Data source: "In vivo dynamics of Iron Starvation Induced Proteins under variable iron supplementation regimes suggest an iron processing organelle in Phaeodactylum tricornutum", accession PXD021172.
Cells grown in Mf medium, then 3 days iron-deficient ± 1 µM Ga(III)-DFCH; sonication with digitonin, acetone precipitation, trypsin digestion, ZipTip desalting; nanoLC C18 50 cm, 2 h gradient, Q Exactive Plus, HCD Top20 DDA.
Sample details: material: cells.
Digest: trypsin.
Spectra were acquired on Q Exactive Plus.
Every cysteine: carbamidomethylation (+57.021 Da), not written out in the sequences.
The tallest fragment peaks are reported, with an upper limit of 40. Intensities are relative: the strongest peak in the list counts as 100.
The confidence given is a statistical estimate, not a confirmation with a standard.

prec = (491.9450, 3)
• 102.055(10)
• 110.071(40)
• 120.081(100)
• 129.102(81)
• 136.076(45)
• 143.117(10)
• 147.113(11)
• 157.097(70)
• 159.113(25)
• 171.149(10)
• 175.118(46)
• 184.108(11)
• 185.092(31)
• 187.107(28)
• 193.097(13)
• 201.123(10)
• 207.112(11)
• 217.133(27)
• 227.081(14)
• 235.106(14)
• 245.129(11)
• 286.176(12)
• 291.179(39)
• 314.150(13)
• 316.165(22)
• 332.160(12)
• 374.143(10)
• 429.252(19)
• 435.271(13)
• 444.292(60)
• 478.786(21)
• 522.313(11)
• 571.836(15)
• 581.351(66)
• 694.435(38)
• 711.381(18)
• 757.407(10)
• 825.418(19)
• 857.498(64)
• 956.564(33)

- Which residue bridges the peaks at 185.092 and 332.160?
  With a residue mass of 147.068, phenylalanine (F) matches the gap of 147.068.

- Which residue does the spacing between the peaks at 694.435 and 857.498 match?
  The residue matching the gap of 163.063 is tyrosine (Y), residue mass 163.063.

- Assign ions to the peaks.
  175.118: y1 +R | 444.292: y4 +GLV | 581.351: y5 +H | 291.179: y5++ | 694.435: y6 +L | 857.498: y7 +Y | 429.252: y7++ | 956.564: y8 +V | 478.786: y8++ | 571.836: y10++ +SV | 185.092: b2 +SP | 332.160: b3 +F | 314.150: b3-H2O | 157.097: a2 | 159.113: internal-SV-CO | 187.107: internal-SV | 207.112: internal-FS-CO | 217.133: internal-PF-CO | 235.106: internal-FS | 245.129: internal-PF | 286.176: internal-SVV | 110.071: imm. H | 120.081: imm. F | 136.076: imm. Y

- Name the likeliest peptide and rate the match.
  SPFSVVYLHGLVR
ID confidence: high, 99%

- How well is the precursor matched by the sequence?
  Expected m/z 491.9453; deviation -0.6 ppm.